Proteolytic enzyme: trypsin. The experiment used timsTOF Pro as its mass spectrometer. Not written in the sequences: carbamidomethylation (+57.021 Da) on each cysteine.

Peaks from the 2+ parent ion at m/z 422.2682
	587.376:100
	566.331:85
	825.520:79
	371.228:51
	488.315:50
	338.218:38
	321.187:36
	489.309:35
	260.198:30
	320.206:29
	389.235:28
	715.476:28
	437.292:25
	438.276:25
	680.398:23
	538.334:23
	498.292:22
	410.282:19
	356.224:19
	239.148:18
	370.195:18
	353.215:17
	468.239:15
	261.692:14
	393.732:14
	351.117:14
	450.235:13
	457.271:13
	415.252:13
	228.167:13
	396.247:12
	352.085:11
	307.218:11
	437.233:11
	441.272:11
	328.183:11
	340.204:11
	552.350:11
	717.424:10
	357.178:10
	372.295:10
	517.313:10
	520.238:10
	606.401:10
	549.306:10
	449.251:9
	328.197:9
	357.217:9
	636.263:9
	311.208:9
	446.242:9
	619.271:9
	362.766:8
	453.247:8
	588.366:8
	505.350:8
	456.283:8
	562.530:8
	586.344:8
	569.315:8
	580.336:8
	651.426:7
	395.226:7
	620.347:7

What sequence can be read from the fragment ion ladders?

The uncharged mass of the precursor at m/z 422.2682 (2+) is 842.522 Da.

y ladder, read from the C-terminal end, beginning with water plus a proton (19.018):
y2 260.198: +241.180 = possibly K + L/I
y3 389.235: +129.037 = E
y4 488.315: +99.080 = V
y5 587.376: +99.061 = V
y6 715.476: +128.100 = K
Mass difference, last y ion to MH+: 128.05 = Q

Reading, N- to C-terminus: QKVVE[gap 241.180] (unresolved stretches are given as masses).

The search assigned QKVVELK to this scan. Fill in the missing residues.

LK weighs 241.179, for the gap of 241.180.
The peptide's calculated mass is 842.523 Da.

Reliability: confident, 98%
Peak annotations:
260.20	y2
389.24	y3
488.32	y4
587.38	y5
715.48	y6
356.22	b3
371.23	y3-H2O
239.15	b2-H2O
338.22	b3-H2O
437.29	b4-H2O
438.28	b4-NH3
566.33	b5-H2O
680.40	b6-NH3
340.20	b6-H2O^2+
441.27	VVEL internal
456.28	KVVE internal